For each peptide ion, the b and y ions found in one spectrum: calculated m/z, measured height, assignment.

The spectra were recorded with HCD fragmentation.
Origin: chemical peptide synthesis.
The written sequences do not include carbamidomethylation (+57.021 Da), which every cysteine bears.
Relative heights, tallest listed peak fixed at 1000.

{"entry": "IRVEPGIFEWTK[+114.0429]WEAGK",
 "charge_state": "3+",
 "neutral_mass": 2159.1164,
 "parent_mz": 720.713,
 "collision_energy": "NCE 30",
 "msms": [[147.113, 220, "y1"], [204.134, 420, "y2"], [270.192, 40, "b2"], [275.171, 360, "y3"], [298.182, 20, "b5++"], [326.692, 20, "b6++"], [383.235, 70, "b7++"], [404.214, 190, "y4"], [456.769, 60, "b8++"], [467.243, 70, "y7++"], [498.303, 220, "b4"], [521.290, 80, "b9++"], [560.283, 170, "y8++"], [590.293, 420, "y5"], [614.330, 50, "b10++"], [624.804, 30, "y9++"], [652.378, 540, "b6"], [664.854, 30, "b11++"], [698.338, 70, "y10++"], [765.462, 1000, "b7"], [832.431, 350, "y6"], [912.530, 280, "b8"], [933.479, 530, "y7"], [943.483, 60, "b14++"], [1007.513, 80, "b16++"], [1024.023, 70, "y16++"], [1041.573, 560, "b9"], [1119.558, 260, "y8"], [1227.652, 80, "b10"], [1248.601, 120, "y9"], [1328.700, 60, "b11"], [1395.669, 60, "y10"]]}

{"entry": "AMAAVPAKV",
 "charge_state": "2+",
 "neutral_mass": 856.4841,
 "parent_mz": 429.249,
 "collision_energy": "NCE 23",
 "msms": [[118.086, 20, "y1"], [203.085, 400, "b2"], [246.181, 50, "y2"], [257.173, 20, "y5++"], [274.122, 180, "b3"], [317.218, 10, "y3"], [328.211, 20, "y7++"], [345.159, 150, "b4"], [393.731, 70, "y8++"], [414.271, 650, "y4"], [444.228, 70, "b5"], [513.340, 200, "y5"], [584.377, 260, "y6"], [655.414, 1000, "y7"], [786.454, 20, "y8"]]}

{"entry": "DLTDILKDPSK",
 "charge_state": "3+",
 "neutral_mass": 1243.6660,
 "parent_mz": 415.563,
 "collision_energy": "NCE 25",
 "msms": [[147.113, 80, "y1"], [229.118, 140, "b2"], [234.145, 20, "y2"], [287.663, 30, "y5++"], [330.166, 80, "b3"], [331.198, 520, "y3"], [400.747, 120, "y7++"], [446.225, 60, "y4"], [458.261, 160, "y8++"], [508.785, 1000, "y9++"], [565.327, 50, "y10++"], [574.320, 120, "y5"], [687.404, 190, "y6"], [800.488, 60, "y7"]]}

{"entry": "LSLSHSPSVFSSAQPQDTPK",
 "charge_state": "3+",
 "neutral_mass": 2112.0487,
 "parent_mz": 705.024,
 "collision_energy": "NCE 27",
 "msms": [[147.113, 40, "y1"], [201.123, 30, "b2"], [244.166, 110, "y2"], [343.179, 110, "y6++"], [345.213, 60, "y3"], [405.211, 20, "b8++"], [407.209, 30, "y7++"], [454.745, 30, "b9++"], [460.240, 30, "y4"], [486.243, 10, "y9++"], [528.280, 90, "b10++"], [529.759, 10, "y10++"], [538.298, 20, "b5"], [571.796, 40, "b11++"], [588.299, 80, "y5"], [603.293, 30, "y11++"], [615.312, 30, "b12++"], [625.330, 90, "b6"], [650.830, 30, "b13++"], [685.352, 1000, "y6"], [696.344, 70, "y13++"], [714.859, 40, "b14++"], [809.415, 80, "b8"], [813.410, 170, "y7"], [884.447, 170, "y8"], [900.432, 10, "y17++"], [908.484, 310, "b9"], [935.453, 20, "b18++"], [956.974, 20, "y18++"], [971.479, 180, "y9"], [1000.490, 20, "y19++"], [1055.552, 120, "b10"], [1058.511, 160, "y10"], [1142.584, 40, "b11"], [1205.580, 50, "y11"], [1300.653, 40, "b13"], [1428.712, 40, "b14"]]}

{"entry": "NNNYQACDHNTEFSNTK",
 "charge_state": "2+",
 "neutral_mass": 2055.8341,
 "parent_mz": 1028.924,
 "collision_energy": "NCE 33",
 "msms": [[147.113, 120, "y1"], [229.093, 1000, "b2"], [248.160, 400, "y2"], [343.136, 720, "b3"], [362.203, 280, "y3"], [449.235, 560, "y4"], [506.199, 510, "b4"], [596.304, 520, "y5"], [634.258, 90, "b5"], [676.780, 30, "y11++"], [705.295, 110, "b6"], [712.299, 100, "y12++"], [725.346, 260, "y6"], [776.328, 100, "y13++"], [826.394, 280, "y7"], [857.860, 300, "y14++"], [914.881, 300, "y15++"], [940.437, 370, "y8"], [971.903, 140, "y16++"], [980.353, 20, "b8"], [1077.496, 440, "y9"], [1117.412, 110, "b9"], [1192.523, 220, "y10"], [1231.454, 90, "b10"], [1332.502, 60, "b11"], [1352.554, 430, "y11"], [1423.591, 490, "y12"], [1461.545, 100, "b12"], [1551.649, 140, "y13"], [1608.613, 80, "b13"], [1714.713, 30, "y14"]]}

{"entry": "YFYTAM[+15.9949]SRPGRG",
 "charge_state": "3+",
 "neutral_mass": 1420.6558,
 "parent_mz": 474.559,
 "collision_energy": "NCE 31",
 "msms": [[311.139, 113, "b2"], [315.178, 14, "y6++"], [386.215, 85, "y4"], [424.214, 70, "y8++"], [474.738, 324, "y9++"], [556.269, 1000, "y10++"], [629.803, 296, "y11++"]]}

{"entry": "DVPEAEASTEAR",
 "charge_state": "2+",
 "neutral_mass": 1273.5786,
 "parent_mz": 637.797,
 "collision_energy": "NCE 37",
 "msms": [[175.119, 120, "y1"], [215.103, 40, "b2"], [246.156, 250, "y2"], [375.199, 20, "y3"], [476.246, 80, "y4"], [530.749, 180, "y10++"], [563.278, 240, "y5"], [634.315, 460, "y6"], [763.358, 340, "y7"], [834.395, 1000, "y8"], [963.438, 550, "y9"], [1060.491, 340, "y10"]]}

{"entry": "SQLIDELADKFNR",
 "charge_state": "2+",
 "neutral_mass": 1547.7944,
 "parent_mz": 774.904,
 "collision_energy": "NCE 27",
 "msms": [[175.119, 59, "y1"], [216.098, 1000, "b2"], [289.162, 59, "y2"], [329.182, 941, "b3"], [436.230, 118, "y3"], [442.266, 118, "b4"], [554.275, 118, "y9++"], [557.293, 118, "b5"], [564.325, 353, "y4"], [610.817, 294, "y10++"], [667.359, 529, "y11++"], [679.352, 177, "y5"], [686.336, 118, "b6"], [750.389, 412, "y6"], [863.473, 235, "y7"], [992.516, 235, "y8"], [1107.543, 765, "y9"], [1220.627, 353, "y10"], [1333.711, 235, "y11"]]}

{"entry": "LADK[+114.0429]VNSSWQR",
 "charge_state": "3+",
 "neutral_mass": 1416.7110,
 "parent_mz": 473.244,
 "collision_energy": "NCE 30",
 "msms": [[175.119, 340, "y1"], [185.128, 580, "b2"], [245.132, 70, "y3++"], [271.650, 40, "b4++"], [300.155, 60, "b3"], [303.178, 370, "y2"], [489.257, 830, "y3"], [542.293, 110, "b4"], [559.789, 160, "y8++"], [576.289, 770, "y4"], [617.302, 120, "y9++"], [641.362, 180, "b5"], [652.821, 140, "y10++"], [663.321, 920, "y5"], [777.364, 1000, "y6"], [876.432, 460, "y7"]]}

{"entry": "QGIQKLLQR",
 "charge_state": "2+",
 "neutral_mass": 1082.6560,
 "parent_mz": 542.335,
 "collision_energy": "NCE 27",
 "msms": [[175.119, 428, "y1"], [186.087, 143, "b2"], [299.171, 571, "b3"], [303.178, 286, "y2"], [416.262, 571, "y3"], [449.795, 286, "y7++"], [478.306, 428, "y8++"], [529.346, 1000, "y4"], [657.441, 714, "y5"], [785.499, 571, "y6"]]}

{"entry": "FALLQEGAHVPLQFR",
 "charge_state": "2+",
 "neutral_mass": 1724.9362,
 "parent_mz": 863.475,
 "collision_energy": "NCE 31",
 "msms": [[175.119, 70, "y1"], [219.113, 370, "b2"], [322.187, 70, "y2"], [332.197, 420, "b3"], [445.281, 60, "b4"], [450.246, 40, "y3"], [484.277, 10, "y8++"], [512.788, 20, "y9++"], [563.330, 20, "y4"], [573.340, 20, "b5"], [577.309, 30, "y10++"], [641.339, 60, "y11++"], [660.383, 1000, "y5"], [697.881, 140, "y12++"], [702.382, 40, "b6"], [754.423, 100, "y13++"], [759.451, 230, "y6"], [789.941, 40, "y14++"], [830.441, 40, "b8"], [896.510, 290, "y7"], [967.500, 250, "b9"], [1024.569, 390, "y9"], [1066.568, 150, "b10"], [1153.611, 330, "y10"], [1276.705, 10, "b12"], [1281.670, 300, "y11"], [1394.754, 100, "y12"], [1507.838, 20, "y13"]]}

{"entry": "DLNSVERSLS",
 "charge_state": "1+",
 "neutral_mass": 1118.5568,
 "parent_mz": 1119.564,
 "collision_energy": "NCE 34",
 "msms": [[229.118, 110, "b2"], [343.161, 120, "b3"], [430.193, 200, "b4"], [462.267, 380, "y4"], [529.262, 100, "b5"], [591.310, 70, "y5"], [658.304, 30, "b6"], [690.378, 50, "y6"], [777.410, 70, "y7"], [814.405, 280, "b7"], [891.453, 60, "y8"], [901.437, 150, "b8"], [1004.537, 1000, "y9"], [1014.521, 190, "b9"]]}

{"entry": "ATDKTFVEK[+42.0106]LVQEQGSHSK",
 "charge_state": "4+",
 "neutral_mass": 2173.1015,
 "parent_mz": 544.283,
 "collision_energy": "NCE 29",
 "msms": [[147.113, 660, "y1"], [173.092, 450, "b2"], [234.145, 230, "y2"], [416.214, 130, "b4"], [450.712, 490, "y8++"], [468.257, 150, "b12+++"], [500.246, 1000, "y9++"], [515.257, 740, "y5"], [531.777, 200, "b9++"], [556.788, 840, "y10++"], [637.853, 840, "b11++"], [641.841, 260, "y11++"], [643.316, 460, "y6"], [664.330, 960, "b6"], [668.013, 240, "y17+++"], [701.695, 440, "y18+++"], [706.362, 210, "y12++"], [763.398, 520, "b7"], [772.358, 580, "y7"], [892.441, 390, "b8"], [900.417, 660, "y8"], [999.485, 550, "y9"], [1062.547, 140, "b9"], [1112.569, 160, "y10"]]}

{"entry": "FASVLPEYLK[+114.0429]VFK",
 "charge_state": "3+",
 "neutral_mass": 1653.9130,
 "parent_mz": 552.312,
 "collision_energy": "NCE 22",
 "msms": [[147.113, 70, "y1"], [219.113, 430, "b2"], [294.181, 100, "y2"], [306.145, 50, "b3"], [318.197, 20, "y4++"], [374.739, 40, "y5++"], [393.250, 80, "y3"], [405.213, 50, "b4"], [456.271, 110, "y6++"], [518.297, 120, "b5"], [569.319, 740, "y8++"], [615.350, 20, "b6"], [625.861, 350, "y9++"], [631.843, 20, "b10++"], [635.388, 220, "y4"], [675.395, 60, "y10++"], [718.911, 1000, "y11++"], [744.393, 100, "b7"], [748.472, 140, "y5"], [754.430, 240, "y12++"], [907.456, 70, "b8"], [911.535, 110, "y6"], [1020.540, 10, "b9"], [1040.578, 30, "y7"], [1137.630, 250, "y8"], [1250.714, 10, "y9"]]}